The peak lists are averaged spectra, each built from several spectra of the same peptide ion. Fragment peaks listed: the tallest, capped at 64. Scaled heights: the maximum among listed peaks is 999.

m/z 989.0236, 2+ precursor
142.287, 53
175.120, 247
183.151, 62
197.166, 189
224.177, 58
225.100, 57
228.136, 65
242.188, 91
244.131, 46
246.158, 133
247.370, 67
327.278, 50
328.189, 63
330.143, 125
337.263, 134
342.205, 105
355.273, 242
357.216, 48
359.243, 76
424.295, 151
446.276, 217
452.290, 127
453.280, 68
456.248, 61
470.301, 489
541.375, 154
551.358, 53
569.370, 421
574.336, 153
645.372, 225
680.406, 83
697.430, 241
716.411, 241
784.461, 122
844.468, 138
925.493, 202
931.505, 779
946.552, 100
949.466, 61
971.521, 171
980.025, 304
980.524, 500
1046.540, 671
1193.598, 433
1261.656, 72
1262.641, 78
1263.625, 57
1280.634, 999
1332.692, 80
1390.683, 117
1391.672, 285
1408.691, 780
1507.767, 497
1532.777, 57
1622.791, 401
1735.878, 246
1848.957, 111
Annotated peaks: 175.120: y1 +R, 246.158: y2 +A, 359.243: y3 +L, 446.276: y4 +S, 574.336: y5 +Q, 645.372: y6 +A, 716.411: y7 +A, 844.468: y8 +Q, 1193.598: y11 +FDS, 1280.634: y12 +S, 1408.691: y13 +Q, 1507.767: y14 +V, 1622.791: y15 +D, 1735.878: y16 +L, 1848.957: y17 +L, 242.188: b2 +KL, 355.273: b3 +L, 470.301: b4 +D, 569.370: b5 +V, 697.430: b6 +Q, 784.461: b7 +S, 1261.656: b11, 1332.692: b12 +A, 1390.683: y13-H2O, 1391.672: y13-NH3, 224.177: b2-H2O, 337.263: b3-H2O, 452.290: b4-H2O, 551.358: b5-H2O, 680.406: b6-NH3, 327.278: a3, 541.375: a5, 980.025: p-H2O++, 980.524: p-NH3++, 228.136: internal VQ, 328.189: internal LDV, 342.205: internal LLD, 456.248: internal LDVQ, 1262.641: b11 iso1, 1263.625: b11 iso2
Best hit: KLLDVQSFDSQAAQSLAR
ID confidence: 0.99
Chemical formula: C85H141N25O29
Calculated mass: 1976.0327 Da
Explained intensity: 75%
Bond coverage: 15 of 17
Residues whose order the peaks leave open: F8-S10

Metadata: Sample organism: Escherichia coli. Note that fragmentation was by HCD.